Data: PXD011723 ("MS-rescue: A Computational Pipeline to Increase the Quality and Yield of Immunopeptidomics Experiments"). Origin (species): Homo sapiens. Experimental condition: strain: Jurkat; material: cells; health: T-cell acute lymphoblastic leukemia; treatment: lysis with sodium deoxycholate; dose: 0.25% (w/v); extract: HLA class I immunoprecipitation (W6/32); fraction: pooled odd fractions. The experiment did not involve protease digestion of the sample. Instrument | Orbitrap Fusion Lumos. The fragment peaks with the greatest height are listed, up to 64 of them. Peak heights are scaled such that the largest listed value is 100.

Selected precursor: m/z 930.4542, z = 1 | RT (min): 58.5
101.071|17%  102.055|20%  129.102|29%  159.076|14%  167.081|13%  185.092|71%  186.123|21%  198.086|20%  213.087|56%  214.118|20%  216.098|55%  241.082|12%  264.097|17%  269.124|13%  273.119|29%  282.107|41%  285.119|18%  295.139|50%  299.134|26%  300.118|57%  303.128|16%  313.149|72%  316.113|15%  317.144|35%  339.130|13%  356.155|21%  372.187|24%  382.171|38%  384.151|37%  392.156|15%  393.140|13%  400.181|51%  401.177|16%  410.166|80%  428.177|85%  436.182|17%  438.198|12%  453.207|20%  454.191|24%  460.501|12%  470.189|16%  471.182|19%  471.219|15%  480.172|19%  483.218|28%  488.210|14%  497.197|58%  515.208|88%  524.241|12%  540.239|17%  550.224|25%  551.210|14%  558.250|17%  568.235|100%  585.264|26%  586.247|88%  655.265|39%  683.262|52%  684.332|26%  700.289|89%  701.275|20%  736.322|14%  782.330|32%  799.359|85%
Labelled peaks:
ion	m/z
Imm-Q	101.07
internal SA	159.08
a2+	185.09
internal NV-CO	186.12
internal SQ-H2O	198.09
b2+	213.09
internal NV	214.12
internal SQ	216.10
internal SAN	273.12
internal SQS-H2O	285.12
internal PSQ-H2O	295.14
b3+	300.12
internal SQS	303.13
internal PSQ	313.15
internal SANV	372.19
a4+	400.18
internal QSAN	401.18
b4-H2O+	410.17
b4+	428.18
internal PSQSA	471.22
b5-H2O+	497.20
b5+	515.21
a6+	558.25
b6-H2O+	568.24
internal PSQSAN	585.26
b6+	586.25
b7-NH3+	683.26
b7+	700.29
b8-NH3+	782.33
b8+	799.36
Matches:
1) DPSQSANVL, 99%
Modifications: none | Calculated monoisotopic mass: 929.4454 Da | Precursor error: +1.6 ppm | Share of listed intensity explained: 67% | Order not fixed by the main ion series: D1-P2